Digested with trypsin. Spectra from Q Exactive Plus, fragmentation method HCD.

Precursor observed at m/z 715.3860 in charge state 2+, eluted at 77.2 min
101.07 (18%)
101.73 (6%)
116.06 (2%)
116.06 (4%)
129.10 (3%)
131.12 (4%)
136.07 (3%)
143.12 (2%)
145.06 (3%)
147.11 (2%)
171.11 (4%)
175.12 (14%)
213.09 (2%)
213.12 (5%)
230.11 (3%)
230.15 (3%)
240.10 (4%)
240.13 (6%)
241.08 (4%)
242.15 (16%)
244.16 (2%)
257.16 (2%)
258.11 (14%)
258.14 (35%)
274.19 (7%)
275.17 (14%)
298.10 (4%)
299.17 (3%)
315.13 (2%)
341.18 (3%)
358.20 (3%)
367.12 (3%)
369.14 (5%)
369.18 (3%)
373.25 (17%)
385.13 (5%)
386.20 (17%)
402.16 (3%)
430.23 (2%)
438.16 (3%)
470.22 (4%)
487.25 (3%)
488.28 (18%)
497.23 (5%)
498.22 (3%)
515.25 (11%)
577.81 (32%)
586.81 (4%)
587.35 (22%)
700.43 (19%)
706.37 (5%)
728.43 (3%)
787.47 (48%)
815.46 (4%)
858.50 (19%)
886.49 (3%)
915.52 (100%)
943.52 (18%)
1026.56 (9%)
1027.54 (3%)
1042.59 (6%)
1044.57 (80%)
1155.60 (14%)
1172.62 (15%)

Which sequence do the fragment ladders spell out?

With m/z 715.3860 and charge 2+, the precursor has a neutral mass of 1428.757 Da.

y fragments, read from the C-terminus, starting with one water and one proton (19.018):
y1 175.12: +156.10 = R
y2 274.19: +99.07 = V
y3 373.25: +99.06 = V
y4 488.28: +115.03 = D
y5 587.35: +99.07 = V
y6 700.43: +113.08 = L/I
y7 787.47: +87.04 = S
y8 858.50: +71.03 = A
y9 915.52: +57.02 = G
y10 1044.57: +129.05 = E
y11 1172.62: +128.05 = Q
From the final y ion to the full peptide (MH+): 257.14 = perhaps E + K, or R + T (order unknown)

For the b series, read from the N-terminus and start from a proton (1.007):
b2 145.06: +144.05 = perhaps G + S (order unknown)
b3 258.14: +113.08 = L/I
b4 386.20: +128.06 = Q
b5 515.25: +129.05 = E

These singly charged ions give only part of the sequence: [144.05 Da]LQEGASLVDVVR. Leu and Ile weigh the same, so both are written L.

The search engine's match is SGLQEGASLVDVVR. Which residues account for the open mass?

144.05 Da is SG, whose residues add up to 144.053.
Its calculated mass is 1428.757 Da, and the precursor gives 1428.757.

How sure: 99%
Annotation: 101.07 is immonium Q; 143.12 is int(GL-CO); 145.06 is b2; 171.11 is int(GL); 175.12 is y1; 230.11 is int(QE-CO); 230.15 is a3; 240.10 is int(QE-H2O); 240.13 is b3-H2O; 242.15 is int(LQ); 257.16 is y2-NH3; 258.11 is int(QE); 258.14 is b3; 274.19 is y2; 299.17 is int(GLQ); 315.13 is int(QEG); 358.20 is a4; 369.18 is b4-NH3; 373.25 is y3; 386.20 is b4; 487.25 is a5; 488.28 is y4; 497.23 is b5-H2O; 498.22 is b5-NH3; 515.25 is b5; 577.81 is y11-H2O 2+; 586.81 is y11 2+; 587.35 is y5; 700.43 is y6; 787.47 is y7; 858.50 is y8; 915.52 is y9; 1026.56 is y10-H2O; 1027.54 is y10-NH3; 1044.57 is y10; 1155.60 is y11-NH3; 1172.62 is y11